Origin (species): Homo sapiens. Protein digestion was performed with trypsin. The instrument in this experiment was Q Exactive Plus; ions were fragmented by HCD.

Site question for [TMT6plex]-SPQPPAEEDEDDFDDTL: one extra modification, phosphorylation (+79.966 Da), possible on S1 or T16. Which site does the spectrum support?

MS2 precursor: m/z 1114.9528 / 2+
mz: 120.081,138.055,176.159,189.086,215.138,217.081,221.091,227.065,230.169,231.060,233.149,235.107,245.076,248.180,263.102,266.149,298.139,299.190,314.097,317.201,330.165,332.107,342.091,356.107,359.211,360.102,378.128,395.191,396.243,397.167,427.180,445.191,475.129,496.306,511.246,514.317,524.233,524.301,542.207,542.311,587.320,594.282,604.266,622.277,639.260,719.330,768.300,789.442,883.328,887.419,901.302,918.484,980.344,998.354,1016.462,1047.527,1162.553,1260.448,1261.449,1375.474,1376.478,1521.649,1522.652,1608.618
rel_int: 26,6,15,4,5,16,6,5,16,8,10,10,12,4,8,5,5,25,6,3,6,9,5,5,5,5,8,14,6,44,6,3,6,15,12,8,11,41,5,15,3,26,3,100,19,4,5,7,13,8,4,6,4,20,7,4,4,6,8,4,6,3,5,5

S1, not T16, is consistent with y2 at 233.149, b1 at 397.167 and b3 at 622.277. Site: S1. Peptide: [TMT6plex]-S[Phospho]PQPPAEEDEDDFDDTL.

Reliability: high
Fragment annotation:
  120.081 Imm-F
  189.086 int. DT-CO
  215.138 y2-H2O
  217.081 int. DT
  227.065 int. ED-H2O
  230.169 tag ion
  231.060 int. DD
  233.149 y2
  235.107 int. DF-CO
  245.076 int. ED
  263.102 int. DF
  266.149 int. PPA
  298.139 int. PAE
  314.097 int. DDT-H2O
  330.165 y3-H2O
  332.107 int. DDT
  342.091 int. DED-H2O
  360.102 int. DED
  378.128 int. DDF
  395.191 int. PPAE
  396.243 b2-H3PO4
  397.167 b1
  427.180 int. PAEE
  445.191 y4-H2O
  475.129 int. DEDD
  524.233 int. PPAEE
  524.301 b3-H3PO4
  542.207 int. PAEED
  594.282 a3
  604.266 b3-H2O
  622.277 b3
  639.260 int. PPAEED
  719.330 b4
  789.442 b6-H3PO4
  887.419 b6
  918.484 b7-H3PO4
  1016.462 b7
  1047.527 b8-H3PO4
  1162.553 b9-H3PO4
  1521.649 b12-H3PO4
  1522.652 b12-H3PO4 iso1